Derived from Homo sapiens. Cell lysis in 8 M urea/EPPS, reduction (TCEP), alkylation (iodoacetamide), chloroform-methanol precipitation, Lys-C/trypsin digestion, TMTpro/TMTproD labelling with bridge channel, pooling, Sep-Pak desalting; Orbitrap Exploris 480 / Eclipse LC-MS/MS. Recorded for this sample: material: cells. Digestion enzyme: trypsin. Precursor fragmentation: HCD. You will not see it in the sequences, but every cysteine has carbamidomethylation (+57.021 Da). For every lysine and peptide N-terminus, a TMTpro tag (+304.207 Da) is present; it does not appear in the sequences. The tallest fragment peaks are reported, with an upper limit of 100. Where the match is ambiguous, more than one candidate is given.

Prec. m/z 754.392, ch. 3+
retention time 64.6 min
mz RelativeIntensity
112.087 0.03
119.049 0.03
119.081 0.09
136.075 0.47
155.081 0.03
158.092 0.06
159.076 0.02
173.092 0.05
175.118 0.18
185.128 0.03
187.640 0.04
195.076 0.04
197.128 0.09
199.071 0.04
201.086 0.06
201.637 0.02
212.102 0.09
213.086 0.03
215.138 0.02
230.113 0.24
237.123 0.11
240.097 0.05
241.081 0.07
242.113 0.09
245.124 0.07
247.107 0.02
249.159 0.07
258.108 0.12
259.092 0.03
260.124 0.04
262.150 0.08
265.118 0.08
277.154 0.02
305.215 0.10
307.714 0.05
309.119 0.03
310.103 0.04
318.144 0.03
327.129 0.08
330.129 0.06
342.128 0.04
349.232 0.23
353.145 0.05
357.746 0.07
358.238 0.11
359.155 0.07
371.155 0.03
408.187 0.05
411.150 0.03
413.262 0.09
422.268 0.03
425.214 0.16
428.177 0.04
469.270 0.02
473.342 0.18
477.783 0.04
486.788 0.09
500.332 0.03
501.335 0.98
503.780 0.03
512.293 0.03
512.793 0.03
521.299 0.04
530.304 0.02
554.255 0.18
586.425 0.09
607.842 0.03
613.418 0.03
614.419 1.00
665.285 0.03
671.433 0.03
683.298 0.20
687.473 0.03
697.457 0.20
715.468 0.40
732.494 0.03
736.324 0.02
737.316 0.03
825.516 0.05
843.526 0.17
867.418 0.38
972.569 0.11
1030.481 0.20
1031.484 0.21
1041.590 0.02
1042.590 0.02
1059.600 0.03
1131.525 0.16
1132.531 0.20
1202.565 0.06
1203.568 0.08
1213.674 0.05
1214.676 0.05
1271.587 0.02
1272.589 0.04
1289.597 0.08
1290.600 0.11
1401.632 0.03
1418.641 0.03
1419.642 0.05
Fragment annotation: {"y1": 175.118, "y2": 262.150, "y3": 425.214, "y4": 554.255, "y5": 683.298, "y7": 867.418, "y8": 1030.481, "y9": 1131.525, "y10": 1202.565, "y11": 1289.597, "y12": 1418.641, "b2": 501.335, "b3": 614.419, "b4": 715.468, "b5": 843.526, "b6": 972.569, "b7": 1059.600, "y1-NH3": 158.092, "y2-NH3": 245.124, "y3-NH3": 408.187, "y5-H2O": 665.285, "y6-H2O": 736.324, "y6-NH3": 737.316, "y11-H2O": 1271.587, "b4-H2O": 697.457, "b5-H2O": 825.516, "b7-H2O": 1041.590, "b9-H2O": 1213.674, "a2": 473.342, "a3": 586.425, "a4": 687.473, "AT-H2O internal": 155.081, "SA internal": 159.076, "AT internal": 173.092, "IA internal": 185.128, "LT-H2O internal": 197.128, "AE internal": 201.086, "TQ-H2O internal": 212.102, "LT internal": 215.138, "TQ internal": 230.113, "TY-CO internal": 237.123, "QE-H2O internal": 240.097, "EE-H2O internal": 241.081, "SAT-H2O internal": 242.113, "TY-H2O internal": 247.107, "YI-CO internal": 249.159, "QE internal": 258.108, "EE internal": 259.092, "SAT internal": 260.124, "TY internal": 265.118, "YI internal": 277.154, "AEE internal": 330.129, "TQE internal": 359.155, "Imm-R-NH3": 112.087, "Imm-Y": 136.075, "whole tag": 305.215, "y8 13C": 1031.484, "b7-H2O 13C": 1042.590, "y9 13C": 1132.531, "y10 13C": 1203.568, "b9-H2O 13C": 1214.676, "y11 13C": 1290.600}
Peptide call: PVLTQESATYIAEEYSR
Confidence: firm
Modified residues: only the fixed ones
Molecular formula: C94[13C]7H158N22[15N]2O34
Calculated monoisotopic mass: 2260.1548 Da
Matched intensity: 82%
Precursor neutral mass: 2260.154 Da